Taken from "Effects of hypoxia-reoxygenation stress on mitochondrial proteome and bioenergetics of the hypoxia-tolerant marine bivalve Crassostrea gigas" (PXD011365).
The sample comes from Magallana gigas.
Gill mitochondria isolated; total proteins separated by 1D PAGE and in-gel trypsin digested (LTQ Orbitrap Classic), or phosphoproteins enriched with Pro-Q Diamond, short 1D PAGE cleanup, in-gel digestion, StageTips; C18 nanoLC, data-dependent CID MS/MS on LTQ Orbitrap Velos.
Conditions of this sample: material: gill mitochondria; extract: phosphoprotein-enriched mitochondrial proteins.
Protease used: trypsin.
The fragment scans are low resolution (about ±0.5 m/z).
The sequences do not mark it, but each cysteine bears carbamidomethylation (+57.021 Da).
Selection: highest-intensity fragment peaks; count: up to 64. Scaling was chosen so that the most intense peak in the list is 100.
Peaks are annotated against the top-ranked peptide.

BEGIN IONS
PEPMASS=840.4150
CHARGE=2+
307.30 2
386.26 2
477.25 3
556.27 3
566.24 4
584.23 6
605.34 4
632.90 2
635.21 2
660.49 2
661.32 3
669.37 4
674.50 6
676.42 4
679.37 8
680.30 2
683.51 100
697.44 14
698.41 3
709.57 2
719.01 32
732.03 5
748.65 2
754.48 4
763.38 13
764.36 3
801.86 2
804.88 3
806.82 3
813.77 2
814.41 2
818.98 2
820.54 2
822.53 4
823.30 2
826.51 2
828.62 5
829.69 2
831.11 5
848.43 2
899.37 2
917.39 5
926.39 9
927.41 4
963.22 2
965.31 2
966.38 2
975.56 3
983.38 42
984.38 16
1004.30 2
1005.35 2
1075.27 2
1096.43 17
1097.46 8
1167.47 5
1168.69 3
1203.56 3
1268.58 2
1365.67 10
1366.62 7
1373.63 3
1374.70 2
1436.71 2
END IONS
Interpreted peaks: 477.25 = y4, 605.34 = y5 +Q, 676.42 = y6 +A, 763.38 = y7 +S, 926.39 = y8 +Y, 983.38 = y9 +G, 1096.43 = y10 +I, 1167.47 = y11 +A, 1365.67 = y13 +PT, 683.51 = y13++, 719.01 = y14++ +A, 584.23 = b6, 697.44 = b7 +I, 754.48 = b8 +G, 917.39 = b9 +Y, 1203.56 = b12 +SAQ, 1373.63 = b14 +GL, 566.24 = b6-H2O, 679.37 = b7-H2O, 899.37 = b9-H2O, 556.27 = a6, 669.37 = a7, 698.41 = b7 iso1, 764.36 = y7 iso1, 927.41 = y8 iso1, 984.38 = y9 iso1, 1097.46 = y10 iso1, 1366.62 = y13 iso1, 1374.70 = b14 iso1
Match: GWAPTAIGYSAQGLCK
Chance of being right: 0.99
Modifications: only the fixed ones
Explained intensity: 79%
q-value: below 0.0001
Stretches of unproven order: G1-W2, P4-T5, G13-L14, C15-K16